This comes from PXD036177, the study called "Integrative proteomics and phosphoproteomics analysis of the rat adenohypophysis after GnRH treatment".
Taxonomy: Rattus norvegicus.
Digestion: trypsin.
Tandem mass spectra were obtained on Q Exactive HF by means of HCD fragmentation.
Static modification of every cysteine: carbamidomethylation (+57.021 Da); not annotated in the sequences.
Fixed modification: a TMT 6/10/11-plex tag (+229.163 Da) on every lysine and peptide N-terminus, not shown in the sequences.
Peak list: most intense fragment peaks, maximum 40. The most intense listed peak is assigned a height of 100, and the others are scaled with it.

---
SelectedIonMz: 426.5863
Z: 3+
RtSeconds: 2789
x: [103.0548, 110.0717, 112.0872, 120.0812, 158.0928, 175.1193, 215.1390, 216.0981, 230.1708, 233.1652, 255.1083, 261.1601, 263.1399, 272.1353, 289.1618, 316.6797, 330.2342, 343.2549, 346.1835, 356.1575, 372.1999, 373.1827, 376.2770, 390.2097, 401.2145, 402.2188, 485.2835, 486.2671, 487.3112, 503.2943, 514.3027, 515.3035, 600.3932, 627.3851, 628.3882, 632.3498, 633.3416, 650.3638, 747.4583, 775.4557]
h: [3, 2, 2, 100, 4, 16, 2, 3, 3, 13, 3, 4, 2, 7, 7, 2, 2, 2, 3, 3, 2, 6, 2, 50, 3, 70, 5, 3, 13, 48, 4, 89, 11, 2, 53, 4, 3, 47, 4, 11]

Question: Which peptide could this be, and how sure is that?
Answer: GDLLFLTNR
How sure: confident
Other contenders: none

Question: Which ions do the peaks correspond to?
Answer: 112.0872 = imm R-NH3, 120.0812 = imm F, 158.0928 = y1-NH3, 175.1193 = y1, 215.1390 = internal-LT, 216.0981 = internal-TN, 230.1708 = whole tag, 233.1652 = internal-LF-CO, 261.1601 = internal-LF, 272.1353 = y2-NH3, 289.1618 = y2, 316.6797 = y5-H2O++, 372.1999 = y3-H2O, 373.1827 = y3-NH3, 390.2097 = y3, 402.2188 = b2, 485.2835 = y4-H2O, 486.2671 = y4-NH3, 487.3112 = a3, 503.2943 = y4, 515.3035 = b3, 600.3932 = a4, 628.3882 = b4, 632.3498 = y5-H2O, 633.3416 = y5-NH3, 650.3638 = y5, 747.4583 = a5, 775.4557 = b5

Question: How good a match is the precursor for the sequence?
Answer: The deviation from the calculated m/z of 426.5854 is +2.2 ppm.